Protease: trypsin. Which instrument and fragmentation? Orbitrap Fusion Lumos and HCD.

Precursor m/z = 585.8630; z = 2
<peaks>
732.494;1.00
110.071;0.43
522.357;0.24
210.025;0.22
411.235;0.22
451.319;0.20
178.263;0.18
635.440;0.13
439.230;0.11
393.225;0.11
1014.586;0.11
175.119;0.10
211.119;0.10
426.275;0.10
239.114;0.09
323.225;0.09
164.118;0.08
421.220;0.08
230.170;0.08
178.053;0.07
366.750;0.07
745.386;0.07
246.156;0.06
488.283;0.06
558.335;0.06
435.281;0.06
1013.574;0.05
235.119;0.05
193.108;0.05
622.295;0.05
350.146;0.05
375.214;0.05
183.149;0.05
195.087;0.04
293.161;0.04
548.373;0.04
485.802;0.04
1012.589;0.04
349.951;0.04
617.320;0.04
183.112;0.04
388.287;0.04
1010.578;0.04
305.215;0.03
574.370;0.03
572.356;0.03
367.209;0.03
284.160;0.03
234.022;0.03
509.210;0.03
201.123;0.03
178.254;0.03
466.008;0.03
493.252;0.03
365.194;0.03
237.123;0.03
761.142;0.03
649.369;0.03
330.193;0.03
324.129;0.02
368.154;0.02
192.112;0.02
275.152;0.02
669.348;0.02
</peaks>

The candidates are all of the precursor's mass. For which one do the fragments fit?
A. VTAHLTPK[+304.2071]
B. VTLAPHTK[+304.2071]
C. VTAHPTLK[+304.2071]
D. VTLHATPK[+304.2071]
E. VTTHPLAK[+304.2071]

The answer is E, VTTHPLAK[+304.2071].

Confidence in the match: 99%
Fragment ions: {"y1": 451.319, "y2": 522.357, "y3": 635.440, "y4": 732.494, "y4++": 366.750, "y5++": 435.281, "y6++": 485.802, "b2": 201.123, "b4": 439.230, "b6": 649.369, "b2-H2O": 183.112, "b3-H2O": 284.160, "b4-H2O": 421.220, "a4": 411.235, "internal TH-CO": 211.119, "internal HP": 235.119, "internal TH": 239.114, "imm. H": 110.071, "whole tag": 305.215}